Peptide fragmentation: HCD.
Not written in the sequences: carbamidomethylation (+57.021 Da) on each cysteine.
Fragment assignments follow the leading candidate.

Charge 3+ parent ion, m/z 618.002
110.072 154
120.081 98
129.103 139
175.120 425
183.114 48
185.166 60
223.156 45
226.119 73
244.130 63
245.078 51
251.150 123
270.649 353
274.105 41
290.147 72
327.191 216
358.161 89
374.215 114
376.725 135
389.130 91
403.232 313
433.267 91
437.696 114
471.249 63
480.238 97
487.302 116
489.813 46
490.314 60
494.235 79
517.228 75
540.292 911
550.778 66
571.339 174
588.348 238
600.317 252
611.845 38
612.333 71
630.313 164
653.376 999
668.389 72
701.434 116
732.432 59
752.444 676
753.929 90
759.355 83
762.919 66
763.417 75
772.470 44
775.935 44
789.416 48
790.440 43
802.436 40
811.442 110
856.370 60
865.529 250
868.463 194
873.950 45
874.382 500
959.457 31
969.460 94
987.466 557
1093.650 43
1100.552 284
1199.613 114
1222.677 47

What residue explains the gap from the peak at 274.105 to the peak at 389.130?
The gap equals 115.025 and corresponds to aspartate (D), which has a residue mass of 115.027.

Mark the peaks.
175.12  y1
290.15  y2
403.23  y3
540.29  y4
270.65  y4^2
653.38  y5
327.19  y5^2
752.44  y6
376.73  y6^2
865.53  y7
433.27  y7^2
489.81  y8^2
1093.65  y9
1222.68  y10
611.85  y10^2
668.39  y11^2
732.43  y12^2
274.11  b3
389.13  b4
517.23  b5
630.31  b6
759.36  b7
874.38  b8
437.70  b8^2
987.47  b9
494.24  b9^2
1100.55  b10
550.78  b10^2
1199.61  b11
600.32  b11^2
856.37  b8-H2O
969.46  b9-H2O
223.16  LH-CO internal
244.13  DK internal
245.08  ED internal
251.15  LH internal
358.16  IED internal
471.25  IEDI internal
110.07  immonium H

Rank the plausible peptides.
1. SGEDKIEDILVLHLDR (confidence 99%)